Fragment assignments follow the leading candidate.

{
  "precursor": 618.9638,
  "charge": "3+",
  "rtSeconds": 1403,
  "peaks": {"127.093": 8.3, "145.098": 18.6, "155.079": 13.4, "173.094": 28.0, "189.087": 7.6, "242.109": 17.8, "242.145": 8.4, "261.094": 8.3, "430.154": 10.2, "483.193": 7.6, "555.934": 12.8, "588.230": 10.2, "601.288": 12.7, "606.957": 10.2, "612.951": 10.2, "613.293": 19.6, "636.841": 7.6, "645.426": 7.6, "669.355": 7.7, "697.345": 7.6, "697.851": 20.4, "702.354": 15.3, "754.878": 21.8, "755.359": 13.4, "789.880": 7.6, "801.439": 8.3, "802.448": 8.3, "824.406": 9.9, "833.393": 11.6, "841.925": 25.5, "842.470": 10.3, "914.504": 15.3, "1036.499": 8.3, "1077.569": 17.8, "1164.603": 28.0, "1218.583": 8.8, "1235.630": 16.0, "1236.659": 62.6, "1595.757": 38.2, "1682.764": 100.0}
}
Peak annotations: y6+ at 702.354, y7+ at 801.439, y8+ at 914.504, y9+ at 1077.569, y10+ at 1164.603, y11+ at 1235.630, y14++ at 754.878, y15+ at 1595.757, b2+ at 173.094, y15-NH3++ at 789.880, y16-NH3++ at 833.393, b2-H2O+ at 155.079, b3-H2O+ at 242.109, a2+ at 145.098, precursor-NH3+++ at 613.293, int. TS at 189.087, y7+ M+1 at 802.448
Candidate sequences:
- ATSSDGTASYIVAHYSPK, 0.99
Modifications: none
Chemical formula: C81H123N21O29
Monoisotopic mass: 1853.8796 Da
Precursor error: -5.4 ppm
Backbone bonds with an ion: 9 of 17
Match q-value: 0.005
Neutral mass: 1853.870 Da

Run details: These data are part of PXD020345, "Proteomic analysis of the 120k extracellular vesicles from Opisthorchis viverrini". Sample: Opisthorchis viverrini. Experimental condition: material: 120k extracellular vesicles from adult worm excretory/secretory products; medium: RPMI 1640 with 1% glucose; fraction: gel slice 4. The protease here was trypsin. Note that the instrument was TripleTOF 6600.